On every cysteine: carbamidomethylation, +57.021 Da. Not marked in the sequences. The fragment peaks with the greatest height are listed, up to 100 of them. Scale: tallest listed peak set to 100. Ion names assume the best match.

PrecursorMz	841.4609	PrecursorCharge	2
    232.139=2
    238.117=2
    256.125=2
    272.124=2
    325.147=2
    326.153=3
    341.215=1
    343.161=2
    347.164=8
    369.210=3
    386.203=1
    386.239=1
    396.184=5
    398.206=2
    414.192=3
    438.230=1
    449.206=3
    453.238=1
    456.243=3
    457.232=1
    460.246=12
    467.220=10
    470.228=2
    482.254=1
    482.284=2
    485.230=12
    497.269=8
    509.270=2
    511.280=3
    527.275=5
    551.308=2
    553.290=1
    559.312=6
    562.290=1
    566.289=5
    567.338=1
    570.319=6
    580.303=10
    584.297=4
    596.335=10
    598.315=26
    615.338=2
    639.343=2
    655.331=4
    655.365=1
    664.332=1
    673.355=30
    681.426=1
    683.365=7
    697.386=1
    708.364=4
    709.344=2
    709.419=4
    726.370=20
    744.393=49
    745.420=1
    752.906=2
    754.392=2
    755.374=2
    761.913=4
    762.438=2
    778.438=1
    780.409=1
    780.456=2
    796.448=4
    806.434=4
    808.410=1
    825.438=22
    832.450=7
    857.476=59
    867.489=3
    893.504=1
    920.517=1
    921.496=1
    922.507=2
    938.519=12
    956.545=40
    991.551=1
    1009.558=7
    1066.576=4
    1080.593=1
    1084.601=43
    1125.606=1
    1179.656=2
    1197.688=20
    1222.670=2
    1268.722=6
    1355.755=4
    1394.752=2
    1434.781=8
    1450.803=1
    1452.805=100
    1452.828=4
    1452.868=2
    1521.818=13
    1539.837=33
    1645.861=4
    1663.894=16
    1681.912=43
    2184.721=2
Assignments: 1452.805 [y14]; 857.476 [y8]; 744.393 [y7]; 1681.912 [precursor]; 1084.601 [y10]; 956.545 [y9]; 1539.837 [y15]; 673.355 [y6]; 598.315 [b7]; 825.438 [b9]; 1197.688 [y11]; 726.370 [b8]; 1521.818 [y15-H2O]; 938.519 [b10]; 485.230 [b6]; 460.246 [y4]; 580.303 [b7-H2O]; 467.220 [b6-H2O]; 596.335 [int PSALQV]; 1434.781 [y14-H2O]; 497.269 [int PSALQ]; 347.164 [y3]; 1009.558 [b11]; 832.450 [precursor-H2O++]; 570.319 [a7]; 1268.722 [y12]; 559.312 [y5]; 396.184 [b5-H2O]; 708.364 [b8-H2O]; 1355.755 [y13]; 761.913 [y15-NH3++]; 369.210 [int PSAL]; 414.192 [b5]; 232.139 [y2]; 709.344 [b8-NH3]; 1222.670 [b13]; 272.124 [int SPS]; 343.161 [int ASPS]; 238.117 [int ASP-H2O]; 256.125 [int ASP]; 341.215 [int LQV]; 920.517 [b10-H2O]; 808.410 [b9-NH3]; 991.551 [b11-H2O]; 921.496 [b10-NH3]; 386.203 [a5]
Peptide candidates:
  AASPSALQVLANVLDGR	0.99
Calculated mass: 1680.9159 Da | Precursor mass error: -5.1 ppm | Bonds covered: 14 of 16 | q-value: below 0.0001 | Protein match: Retinoic acid receptor responder (Tazarotene induced) 1 (RARRES1, Q0P5D6) | Observed mass: 1680.907 Da | Residues the ladder does not order: G16-R17

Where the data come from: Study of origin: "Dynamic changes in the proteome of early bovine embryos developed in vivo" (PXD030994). Origin (species): Bos taurus. Sample details: strain: Holstein (donor dams); material: pooled embryos; setting: developed in vivo; time: 8-12 cell stage. Proteolysis: trypsin. The spectra were recorded on timsTOF Pro.